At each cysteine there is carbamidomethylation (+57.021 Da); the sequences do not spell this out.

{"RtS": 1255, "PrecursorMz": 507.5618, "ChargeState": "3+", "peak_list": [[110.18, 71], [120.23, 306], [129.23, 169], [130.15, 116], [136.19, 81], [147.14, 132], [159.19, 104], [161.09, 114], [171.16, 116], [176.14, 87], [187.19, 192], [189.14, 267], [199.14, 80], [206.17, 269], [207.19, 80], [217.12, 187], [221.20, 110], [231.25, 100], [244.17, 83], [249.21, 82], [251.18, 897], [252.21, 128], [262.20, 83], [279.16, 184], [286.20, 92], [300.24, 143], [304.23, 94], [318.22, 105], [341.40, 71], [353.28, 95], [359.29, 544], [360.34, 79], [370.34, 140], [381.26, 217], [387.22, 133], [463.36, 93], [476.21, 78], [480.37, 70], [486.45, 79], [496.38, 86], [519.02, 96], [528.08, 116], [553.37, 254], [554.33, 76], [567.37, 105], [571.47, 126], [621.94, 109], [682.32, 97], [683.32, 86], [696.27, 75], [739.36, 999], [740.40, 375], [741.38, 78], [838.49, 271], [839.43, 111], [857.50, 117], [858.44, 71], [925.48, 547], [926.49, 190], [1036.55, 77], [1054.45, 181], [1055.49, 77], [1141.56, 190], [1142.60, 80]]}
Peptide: MFTSESVGEGHPDK
ID confidence: secure, 99%
Modifications: none; Formula: C64H97N17O24S; Backbone bonds with an ion: 12 of 13; Species: Homo sapiens; Termini: one end was not made by the enzyme
Interpreted peaks:
110.18  H immonium
120.23  F immonium
129.23  y1-H2O
147.14  y1
244.17  y2-H2O
251.18  a2
262.20  y2
279.16  b2
359.29  y3
360.34  y3 13C
370.34  y7++
381.26  y11+++
463.36  y9++
496.38  y4
528.08  y10++
553.37  y5
554.33  y5 13C
571.47  y11++
621.94  y12++
682.32  y6
739.36  y7
740.40  y7 13C
838.49  y8
925.48  y9
926.49  y9 13C
1036.55  y10-H2O
1054.45  y10
1055.49  y10 13C
1141.56  y11
1142.60  y11 13C

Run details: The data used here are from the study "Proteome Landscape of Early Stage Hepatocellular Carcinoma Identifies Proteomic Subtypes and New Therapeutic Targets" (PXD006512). Origin (species): Homo sapiens. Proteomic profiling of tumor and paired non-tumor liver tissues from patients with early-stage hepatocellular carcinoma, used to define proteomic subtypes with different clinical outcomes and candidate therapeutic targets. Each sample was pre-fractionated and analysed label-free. The sample was digested using trypsin. These are HCD spectra acquired on Orbitrap Fusion. The fragment scans are low resolution (about ±0.5 m/z).